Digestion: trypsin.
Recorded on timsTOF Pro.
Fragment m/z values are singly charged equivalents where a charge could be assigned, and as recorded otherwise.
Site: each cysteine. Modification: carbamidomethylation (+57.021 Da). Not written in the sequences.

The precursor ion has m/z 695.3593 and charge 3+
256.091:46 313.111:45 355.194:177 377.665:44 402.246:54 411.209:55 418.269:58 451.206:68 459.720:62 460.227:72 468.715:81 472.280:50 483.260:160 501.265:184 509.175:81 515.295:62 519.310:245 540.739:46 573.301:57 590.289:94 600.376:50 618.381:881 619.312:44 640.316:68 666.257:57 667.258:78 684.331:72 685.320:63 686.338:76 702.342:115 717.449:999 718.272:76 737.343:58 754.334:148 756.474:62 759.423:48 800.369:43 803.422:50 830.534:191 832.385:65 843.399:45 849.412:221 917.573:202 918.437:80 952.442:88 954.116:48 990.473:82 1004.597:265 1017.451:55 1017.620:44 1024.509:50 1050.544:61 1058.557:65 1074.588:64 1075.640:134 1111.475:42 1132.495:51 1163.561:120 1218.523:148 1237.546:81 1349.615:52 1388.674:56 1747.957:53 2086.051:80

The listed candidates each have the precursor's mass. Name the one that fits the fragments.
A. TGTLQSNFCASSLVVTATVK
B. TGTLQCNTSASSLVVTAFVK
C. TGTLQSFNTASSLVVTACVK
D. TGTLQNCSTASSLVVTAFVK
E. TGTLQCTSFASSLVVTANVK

Answer: A (TGTLQSNFCASSLVVTATVK). The matched b and y ions number 11 for A, 1 for B, 2 for C, 1 for D and 1 for E.

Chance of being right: 99%
Assignments:
b4-18 355.194
y4 418.269
b5-18 483.260
b5 501.265
y5 519.310
y6-18 600.376
y6 618.381
b7-18 684.331
b7-17 685.320
b7 702.342
y7 717.449
y8 830.534
b8-17 832.385
b8 849.412
y9 917.573
y10 1004.597
y11 1075.640
b13-18 1349.615